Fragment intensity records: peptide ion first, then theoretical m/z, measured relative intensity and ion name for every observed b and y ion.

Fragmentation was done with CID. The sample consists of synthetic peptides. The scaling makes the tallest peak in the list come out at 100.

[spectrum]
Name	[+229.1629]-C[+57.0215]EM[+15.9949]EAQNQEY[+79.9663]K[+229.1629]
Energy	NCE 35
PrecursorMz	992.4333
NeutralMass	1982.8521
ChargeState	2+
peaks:
376.2757; 50 = y1 / 390.2009; 35 = b1 /
519.2435; 96 = b2 / 559.7577; 4 = y6++ /
619.3054; 100 = y2 / 659.7975; 11 = y8++ /
666.2789; 34 = b3 / 733.3152; 5 = y9++ /
748.3480; 32 = y3 / 795.3215; 90 = b4 /
797.8365; 20 = y10++ / 866.3586; 94 = b5 /
876.4066; 42 = y4 / 1108.4601; 43 = b7 /
1118.5081; 7 = y6 / 1189.5452; 73 = y7 /
1236.5187; 20 = b8 / 1318.5878; 22 = y8 /
1365.5613; 36 = b9 / 1465.6232; 22 = y9 /
1594.6658; 2 = y10 / 1608.5909; 18 = b10

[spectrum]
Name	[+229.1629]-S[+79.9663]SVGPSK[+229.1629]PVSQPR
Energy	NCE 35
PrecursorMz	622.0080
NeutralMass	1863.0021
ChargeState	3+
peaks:
175.1190; 3 = y1 / 272.1717; 6 = y2 /
397.1686; 17 = b1 / 484.2006; 1 = b2 /
487.2623; 6 = y4 / 520.8243; 8 = y7++ /
564.3403; 5 = y8++ / 583.2690; 100 = b3 /
586.3307; 5 = y5 / 591.3202; 24 = b7++ /
612.8668; 25 = y9++ / 639.8466; 2 = b8++ /
640.2905; 15 = b4 / 641.3774; 73 = y10++ /
683.3835; 29 = y6 / 689.3808; 9 = b9++ /
690.9117; 20 = y11++ / 732.8969; 2 = b10++ /
734.4277; 64 = y12++ / 796.9261; 32 = b11++ /
845.4525; 5 = b12++ / 1127.6735; 1 = y8

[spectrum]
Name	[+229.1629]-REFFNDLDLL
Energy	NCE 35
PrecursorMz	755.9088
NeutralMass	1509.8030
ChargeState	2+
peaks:
386.2713; 1 = b1 / 462.2505; 2 = b5++ /
515.3139; 1 = b2 / 519.7639; 39 = b6++ /
576.3060; 3 = b7++ / 633.8195; 100 = b8++ /
690.3615; 18 = b9++ / 1038.5206; 2 = b6 /
1151.6046; 1 = b7 / 1266.6316; 2 = b8

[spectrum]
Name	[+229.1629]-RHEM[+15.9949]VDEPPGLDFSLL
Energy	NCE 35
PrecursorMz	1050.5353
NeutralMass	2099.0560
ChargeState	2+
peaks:
523.3303; 3 = b2 / 652.3728; 5 = b3 /
697.3402; 3 = b10++ / 753.8823; 8 = b11++ /
799.4082; 5 = b4 / 811.3958; 74 = b12++ /
861.4716; 13 = y8 / 884.9299; 8 = b13++ /
898.4766; 8 = b5 / 928.4459; 16 = b14++ /
958.5244; 100 = y9 / 984.9880; 24 = b15++ /
1013.5036; 79 = b6 / 1087.5670; 21 = y10 /
1142.5461; 66 = b7 / 1239.5990; 5 = b8 /
1506.7572; 3 = b11 / 1714.7993; 3 = y15

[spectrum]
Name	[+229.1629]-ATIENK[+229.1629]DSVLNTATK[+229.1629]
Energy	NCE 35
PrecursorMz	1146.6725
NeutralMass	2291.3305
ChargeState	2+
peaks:
376.2757; 44 = y1 / 402.2550; 2 = b2 /
477.3234; 12 = y2 / 515.3391; 6 = b3 /
548.3605; 6 = y3 / 615.8583; 11 = b7++ /
644.3817; 14 = b4 / 649.4082; 7 = y4 /
659.3744; 6 = b8++ / 763.4511; 10 = y5 /
767.9639; 4 = y10++ / 822.4720; 6 = b11++ /
824.9854; 20 = y11++ / 872.9959; 1 = b12++ /
876.5352; 23 = y6 / 889.5067; 7 = y12++ /
908.5145; 3 = b13++ / 946.0486; 10 = y13++ /
959.0383; 12 = b14++ / 975.6036; 7 = y7 /
996.5725; 14 = y14++ / 1062.6356; 98 = y8 /
1115.6825; 43 = b6 / 1177.6626; 9 = y9 /
1230.7095; 100 = b7 / 1317.7415; 5 = b8 /
1416.8098; 13 = b9 / 1529.8939; 14 = b10 /
1534.9205; 5 = y10 / 1643.9369; 9 = b11 /
1648.9634; 16 = y11 / 1744.9845; 7 = b12 /
1778.0060; 10 = y12 / 1816.0216; 13 = b13 /
1917.0693; 7 = b14 / 1992.1377; 4 = y14

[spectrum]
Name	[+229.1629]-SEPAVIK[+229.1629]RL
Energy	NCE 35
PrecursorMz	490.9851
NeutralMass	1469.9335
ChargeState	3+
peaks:
288.2030; 1 = y2 / 317.2022; 5 = b1 /
323.2341; 1 = y3++ / 379.7761; 2 = y4++ /
429.3103; 3 = y5++ / 446.2448; 62 = b2 /
464.8289; 1 = y6++ / 513.3553; 100 = y7++ /
543.2976; 1 = b3 / 577.8766; 5 = y8++ /
592.3762; 23 = b7++ / 614.3347; 27 = b4 /
645.4609; 2 = y3 / 670.4268; 1 = b8++ /
713.4031; 16 = b5 / 758.5450; 2 = y4 /
826.4872; 1 = b6 / 1025.7032; 1 = y7

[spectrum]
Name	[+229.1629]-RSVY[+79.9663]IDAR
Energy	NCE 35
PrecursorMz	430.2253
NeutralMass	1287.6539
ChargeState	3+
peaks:
175.1190; 6 = y1 / 193.6393; 4 = b1++ /
237.1553; 5 = b2++ / 246.1561; 100 = y2 /
286.6895; 8 = b3++ / 361.1830; 2 = y3 /
386.2713; 2 = b1 / 408.6862; 18 = y6++ /
464.7464; 6 = b5++ / 473.3033; 8 = b2 /
474.2671; 3 = y4 / 522.2598; 93 = b6++ /
557.7784; 4 = b7++ / 717.2968; 3 = y5 /
816.3652; 1 = y6

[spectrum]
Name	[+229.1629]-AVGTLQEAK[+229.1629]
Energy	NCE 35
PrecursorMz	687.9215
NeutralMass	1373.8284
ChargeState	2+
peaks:
301.2073; 54 = b1 / 352.7107; 2 = y4++ /
376.2757; 100 = y1 / 400.2757; 42 = b2 /
447.3128; 75 = y2 / 457.2972; 31 = b3 /
459.7765; 2 = y6++ / 537.8215; 5 = y8++ /
558.3448; 38 = b4 / 576.3555; 52 = y3 /
671.4290; 82 = b5 / 704.4140; 39 = y4 /
799.4875; 30 = b6 / 817.4981; 31 = y5 /
918.5458; 24 = y6 / 928.5301; 67 = b7 /
975.5672; 81 = y7 / 999.5672; 26 = b8 /
1074.6356; 54 = y8

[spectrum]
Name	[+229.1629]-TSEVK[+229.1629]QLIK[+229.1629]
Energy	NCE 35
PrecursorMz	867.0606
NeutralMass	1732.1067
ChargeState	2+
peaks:
331.2179; 10 = b1 / 376.2757; 90 = y1 /
418.2499; 7 = b2 / 489.3598; 36 = y2 /
502.3130; 6 = b5++ / 544.3838; 14 = y5++ /
547.2925; 46 = b3 / 566.3423; 31 = b6++ /
593.9180; 47 = y6++ / 602.4438; 32 = y3 /
622.8843; 71 = b7++ / 646.3609; 19 = b4 /
658.4393; 8 = y7++ / 679.4264; 76 = b8++ /
701.9553; 51 = y8++ / 730.5024; 37 = y4 /
1003.6188; 46 = b5 / 1087.7604; 41 = y5 /
1131.6774; 46 = b6 / 1186.8287; 37 = y6 /
1244.7615; 74 = b7 / 1315.8713; 12 = y7 /
1357.8456; 100 = b8 / 1402.9033; 19 = y8

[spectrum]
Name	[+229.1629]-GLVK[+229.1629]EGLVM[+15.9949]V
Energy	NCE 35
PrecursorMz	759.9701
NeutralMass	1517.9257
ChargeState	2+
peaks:
265.1216; 1 = y2 / 287.1917; 2 = b1 /
400.2757; 4 = b2 / 493.3260; 12 = b5++ /
499.3441; 5 = b3 / 521.8367; 10 = b6++ /
578.3787; 48 = b7++ / 627.9129; 100 = b8++ /
701.4306; 30 = b9++ / 856.6021; 3 = b4 /
985.6447; 4 = b5 / 1020.5961; 4 = y7 /
1042.6661; 2 = b6 / 1119.6646; 2 = y8 /
1155.7501; 6 = b7 / 1254.8186; 5 = b8

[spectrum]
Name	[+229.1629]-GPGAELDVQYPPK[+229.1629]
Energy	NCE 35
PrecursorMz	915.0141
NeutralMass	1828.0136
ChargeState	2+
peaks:
287.1917; 3 = b1 / 376.2757; 59 = y1 /
441.2659; 3 = b3 / 473.3285; 22 = y2 /
512.3030; 8 = b4 / 570.3813; 100 = y3 /
641.3456; 23 = b5 / 723.3955; 2 = y11++ /
733.4446; 34 = y4 / 754.4297; 14 = b6 /
771.9219; 9 = y12++ / 861.5032; 22 = y5 /
869.4566; 89 = b7 / 960.5716; 42 = y6 /
968.5250; 22 = b8 / 1075.5985; 10 = y7 /
1096.5836; 53 = b9 / 1188.6826; 10 = y8 /
1259.6470; 94 = b10 / 1317.7252; 4 = y9 /
1356.6997; 5 = b11 / 1388.7623; 2 = y10 /
1453.7524; 2 = b12 / 1542.8365; 3 = y12